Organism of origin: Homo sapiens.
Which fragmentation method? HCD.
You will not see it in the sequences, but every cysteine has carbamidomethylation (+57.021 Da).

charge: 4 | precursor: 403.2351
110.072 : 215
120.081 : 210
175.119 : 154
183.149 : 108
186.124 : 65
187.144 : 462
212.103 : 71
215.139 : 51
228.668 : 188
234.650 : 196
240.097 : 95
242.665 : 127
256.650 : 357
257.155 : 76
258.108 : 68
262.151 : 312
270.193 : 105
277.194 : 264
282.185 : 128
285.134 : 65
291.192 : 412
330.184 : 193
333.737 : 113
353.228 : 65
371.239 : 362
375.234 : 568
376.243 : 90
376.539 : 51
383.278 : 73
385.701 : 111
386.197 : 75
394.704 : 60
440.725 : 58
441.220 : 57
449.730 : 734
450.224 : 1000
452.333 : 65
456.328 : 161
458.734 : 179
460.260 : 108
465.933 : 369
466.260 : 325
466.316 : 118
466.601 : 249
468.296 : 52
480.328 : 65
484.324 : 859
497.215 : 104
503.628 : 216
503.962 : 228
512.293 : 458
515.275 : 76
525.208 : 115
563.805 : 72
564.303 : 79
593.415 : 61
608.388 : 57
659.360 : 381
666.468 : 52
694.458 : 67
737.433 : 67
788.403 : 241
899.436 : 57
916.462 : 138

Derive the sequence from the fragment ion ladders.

In neutral form, the 4+ precursor at m/z 403.2351 has a mass of 1608.911 Da.

The y ladder begins at 19.018 (water plus a proton) and is read from the C-terminus:
y1 175.119: +156.101 = R
y2 262.151: +87.032 = S
y3 375.234: +113.083 = L/I
y4 512.293: +137.059 = H
y5 659.360: +147.067 = F
y6 788.403: +129.043 = E
y7 916.462: +128.059 = Q
MH+ exceeds the last y ion by 693.46, corresponding to a gap that this step does not resolve

The b-ion series, read from the N-terminus, with a start of 1.007 (one proton):
b 371.239: +370.232 = a gap that this step does not resolve
b 484.324: +113.085 = L/I
b 694.458: +210.134 = a gap that could be L/I + P

So far the sequence reads {370.232}L{210.134}QEFHLSR, with masses in place of the unread parts. Any L could be I.

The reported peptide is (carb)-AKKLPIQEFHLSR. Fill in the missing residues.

(carb)-AKK accounts for the 370.232 gap (calc. 370.233).
PI accounts for the 210.134 gap (calc. 210.137).
The whole peptide comes to 1608.910 Da, against 1608.911 measured.

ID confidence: 0.99
What each peak is: 175.119 y1+; 262.151 y2+; 375.234 y3+; 512.293 y4+; 256.650 y4++; 659.360 y5+; 330.184 y5++; 788.403 y6+; 394.704 y6++; 916.462 y7+; 458.734 y7++; 515.275 y8++; 563.805 y9++; 371.239 b3+; 186.124 b3++; 484.324 b4+; 242.665 b4++; 291.192 b5++; 694.458 b6+; 385.701 y6-H2O++; 386.197 y6-NH3++; 899.436 y7-NH3+; 449.730 y7-H2O++; 450.224 y7-NH3++; 353.228 b3-H2O+; 466.316 b4-H2O+; 282.185 b5-H2O++; 456.328 a4+; 666.468 a6+; 240.097 int QE-H2O; 258.108 int QE; 285.134 int FH; 110.072 imm. H; 120.081 imm. F; 564.303 y9++ iso1